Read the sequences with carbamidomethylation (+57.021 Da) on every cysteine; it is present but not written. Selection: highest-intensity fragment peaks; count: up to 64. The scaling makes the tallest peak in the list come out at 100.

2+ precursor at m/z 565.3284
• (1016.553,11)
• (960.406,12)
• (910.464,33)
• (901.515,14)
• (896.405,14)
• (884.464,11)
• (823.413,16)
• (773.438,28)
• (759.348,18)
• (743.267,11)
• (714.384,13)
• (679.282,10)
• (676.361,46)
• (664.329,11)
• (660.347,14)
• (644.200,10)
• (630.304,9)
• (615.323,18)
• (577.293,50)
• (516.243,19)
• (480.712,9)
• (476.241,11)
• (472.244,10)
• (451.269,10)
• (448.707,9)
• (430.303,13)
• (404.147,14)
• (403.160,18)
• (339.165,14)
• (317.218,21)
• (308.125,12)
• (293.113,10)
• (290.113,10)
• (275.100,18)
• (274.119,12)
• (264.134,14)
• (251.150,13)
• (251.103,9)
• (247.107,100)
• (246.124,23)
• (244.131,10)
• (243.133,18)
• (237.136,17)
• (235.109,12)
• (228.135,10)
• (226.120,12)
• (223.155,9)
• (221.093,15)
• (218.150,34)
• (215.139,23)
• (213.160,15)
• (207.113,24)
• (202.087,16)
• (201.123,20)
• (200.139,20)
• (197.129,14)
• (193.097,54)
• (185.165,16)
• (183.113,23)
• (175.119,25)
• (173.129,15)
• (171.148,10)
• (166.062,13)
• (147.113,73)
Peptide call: LDKDLDLAVK, probability 99%
Formula: C50H88N12O17 | Matched intensity: 16% | Cleavages seen: 8 of 9 | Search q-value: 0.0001 | Protein: Tetratricopeptide repeat protein 38 (Ttc38, D4ACL2) | Taxon: Rattus norvegicus
Ion assignments:
- y_1, 147.113
- y_3, 317.218
- y_4, 430.303
- y_7, 773.438
- y_8(2+), 451.269
- y_9, 1016.553
- b_4, 472.244
- b_8, 884.464
- a_2, 201.123
Likely interfering peptide: GYSFVTTAER/2 at m/z 565.78, with y_1 175.119, b_2 221.093, b_3 308.125, y_5 577.293, y_6 676.361, y_8 910.464

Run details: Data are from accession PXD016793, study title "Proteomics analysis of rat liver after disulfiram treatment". The sample analysed here came from Rattus norvegicus. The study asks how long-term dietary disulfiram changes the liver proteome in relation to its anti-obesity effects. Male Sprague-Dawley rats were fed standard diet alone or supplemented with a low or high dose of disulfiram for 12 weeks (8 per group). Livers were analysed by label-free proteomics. Conditions of this sample: strain: Sprague-Dawley; material: liver; treatment: disulfiram; dose: 100 mg/kg body weight; medium: standard diet; time: 12 weeks. enzyme=trypsin. Fragmentation: HCD; instrument: Q Exactive.